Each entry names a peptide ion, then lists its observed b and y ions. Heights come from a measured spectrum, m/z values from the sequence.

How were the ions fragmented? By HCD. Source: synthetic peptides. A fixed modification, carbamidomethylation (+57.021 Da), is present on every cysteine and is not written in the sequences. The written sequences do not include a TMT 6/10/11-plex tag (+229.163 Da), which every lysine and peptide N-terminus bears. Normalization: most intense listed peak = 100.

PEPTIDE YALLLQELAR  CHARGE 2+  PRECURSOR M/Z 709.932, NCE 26
175.119 <81> y1
359.240 <66> y3
393.234 <83> b1
464.271 <55> b2
488.283 <12> y4
577.355 <61> b3
616.341 <29> y5
690.439 <62> b4
729.425 <45> y6
803.523 <60> b5
842.509 <43> y7
931.581 <35> b6
955.594 <48> y8
1026.631 <100> y9
1060.624 <88> b7
1173.708 <43> b8
1244.745 <51> b9

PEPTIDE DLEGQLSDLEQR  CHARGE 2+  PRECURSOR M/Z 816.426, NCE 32
175.119 <33> y1
303.178 <100> y2
345.197 <50> b1
458.281 <17> b2
545.304 <83> y4
587.324 <33> b3
772.404 <33> b5
885.488 <17> b6
1045.527 <33> y9
1087.547 <67> b8
1287.654 <33> y11
1329.674 <33> b10

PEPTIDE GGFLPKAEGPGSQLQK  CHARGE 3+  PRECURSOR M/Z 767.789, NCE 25
376.276 <21> y1
493.795 <7> y7(2+)
504.334 <22> y2
529.842 <15> b6(2+)
565.360 <14> b7(2+)
604.366 <23> b4
617.418 <12> y3
629.882 <100> b8(2+)
658.392 <26> b9(2+)
735.429 <34> b11(2+)
842.975 <24> b13(2+)
849.501 <53> y12(2+)
899.517 <25> b14(2+)
963.546 <29> b15(2+)
986.583 <16> y7
1008.088 <7> y15(2+)
1043.605 <39> y8
1243.684 <9> y10

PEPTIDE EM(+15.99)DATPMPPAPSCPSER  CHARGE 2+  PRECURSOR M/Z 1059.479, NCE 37
175.119 <55> y1
304.162 <8> y2
359.213 <94> b1
488.246 <56> y4
500.729 <2> y9(2+)
506.248 <2> b2
549.256 <11> y10(2+)
621.275 <15> b3
648.277 <18> y5
692.312 <8> b4
735.309 <8> y6
793.360 <10> b5
832.362 <58> y7
903.399 <13> y8
1000.452 <37> y9
1021.453 <8> b7
1097.504 <100> y10
1228.545 <5> y11
1325.598 <45> y12
1383.649 <2> b11
1426.645 <5> y13
1497.682 <16> y14
1612.709 <3> y15

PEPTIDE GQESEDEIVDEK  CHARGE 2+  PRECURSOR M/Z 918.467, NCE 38
287.192 <21> b1
376.276 <50> y1
415.250 <28> b2
505.318 <100> y2
544.293 <34> b3
620.345 <38> y3
631.325 <14> b4
719.414 <27> y4
760.367 <15> b5
832.498 <11> y5
875.394 <68> b6
961.540 <19> y6
1004.437 <57> b7
1076.567 <6> y7
1117.521 <27> b8
1205.610 <4> y8
1216.589 <15> b9
1292.642 <10> y9
1331.616 <33> b10
1421.684 <4> y10
1460.659 <5> b11

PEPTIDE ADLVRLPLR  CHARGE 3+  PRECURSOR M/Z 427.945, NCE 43
175.119 <60> y1
193.132 <4> y3(2+)
288.203 <6> y2
301.207 <15> b1
327.724 <2> y5(2+)
377.258 <1> y6(2+)
385.256 <28> y3
392.748 <38> b5(2+)
416.234 <100> b2
433.800 <10> y7(2+)
449.290 <4> b6(2+)
491.314 <2> y8(2+)
498.340 <17> y4
529.318 <36> b3
628.387 <11> b4

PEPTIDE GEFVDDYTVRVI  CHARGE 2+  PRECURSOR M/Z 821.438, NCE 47
132.102 <3> y1
231.170 <13> y2
287.192 <41> b1
387.271 <14> y3
416.234 <97> b2
486.340 <10> y4
563.303 <84> b3
587.388 <6> y5
662.371 <26> b4
750.451 <38> y6
777.398 <40> b5
865.478 <16> y7
892.425 <100> b6
980.505 <2> y8
1055.488 <8> b7
1079.573 <2> y9
1156.536 <2> b8
1226.642 <2> y10

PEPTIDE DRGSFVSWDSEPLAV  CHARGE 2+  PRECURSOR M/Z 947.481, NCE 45
118.086 <7> y1
189.123 <13> y2
302.207 <3> y3
345.197 <22> b1
399.260 <5> y4
489.764 <20> b7(2+)
501.298 <15> b2
582.804 <9> b8(2+)
640.317 <100> b9(2+)
645.352 <5> b4
683.833 <17> b10(2+)
775.386 <45> y14(2+)
792.420 <18> b5
891.489 <12> b6
978.521 <18> b7
1164.600 <4> b8
1279.627 <24> b9
1366.659 <2> b10
1495.702 <4> b11